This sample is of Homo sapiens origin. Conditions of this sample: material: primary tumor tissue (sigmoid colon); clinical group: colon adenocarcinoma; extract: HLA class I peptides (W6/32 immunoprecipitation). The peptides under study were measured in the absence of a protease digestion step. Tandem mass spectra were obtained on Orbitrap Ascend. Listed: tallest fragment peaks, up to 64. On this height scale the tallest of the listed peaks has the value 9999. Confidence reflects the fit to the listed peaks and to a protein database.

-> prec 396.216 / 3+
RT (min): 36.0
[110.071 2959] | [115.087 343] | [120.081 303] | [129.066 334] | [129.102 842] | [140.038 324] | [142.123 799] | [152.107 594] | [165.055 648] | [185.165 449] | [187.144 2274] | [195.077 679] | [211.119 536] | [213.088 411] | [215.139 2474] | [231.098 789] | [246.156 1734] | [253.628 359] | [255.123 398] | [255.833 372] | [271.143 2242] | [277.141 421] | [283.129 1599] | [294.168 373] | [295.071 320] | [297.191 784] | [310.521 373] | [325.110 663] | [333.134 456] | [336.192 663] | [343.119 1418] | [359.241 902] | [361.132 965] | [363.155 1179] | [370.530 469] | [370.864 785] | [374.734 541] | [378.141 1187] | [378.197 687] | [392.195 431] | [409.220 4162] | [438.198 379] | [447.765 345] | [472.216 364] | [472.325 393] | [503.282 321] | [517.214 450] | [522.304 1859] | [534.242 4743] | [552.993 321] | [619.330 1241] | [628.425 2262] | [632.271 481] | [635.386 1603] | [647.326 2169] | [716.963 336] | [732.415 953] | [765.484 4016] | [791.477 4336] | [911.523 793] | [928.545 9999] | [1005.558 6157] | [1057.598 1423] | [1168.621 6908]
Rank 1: EEHRLIARY
Probability correct: 99%
Modifications: none | Calculated monoisotopic mass: 1185.6255 Da | Share of listed intensity explained: 43% | Bonds covered: 6 of 8 | Observed mass: 1185.626 Da | Stretches of unproven order: H3-R4, A7-R8
Fragment ions: imm H 110.071 | a2 231.098 | int HR 294.168 | b3-H2O 378.141 | y3-NH3 392.195 | y3 409.220 | b8^2 503.282 | y4 522.304 | b4-H2O 534.242 | y5 635.386 | b5-H2O 647.326 | y7-NH3 911.523 | y7 928.545 | b8 1005.558 | y8 1057.598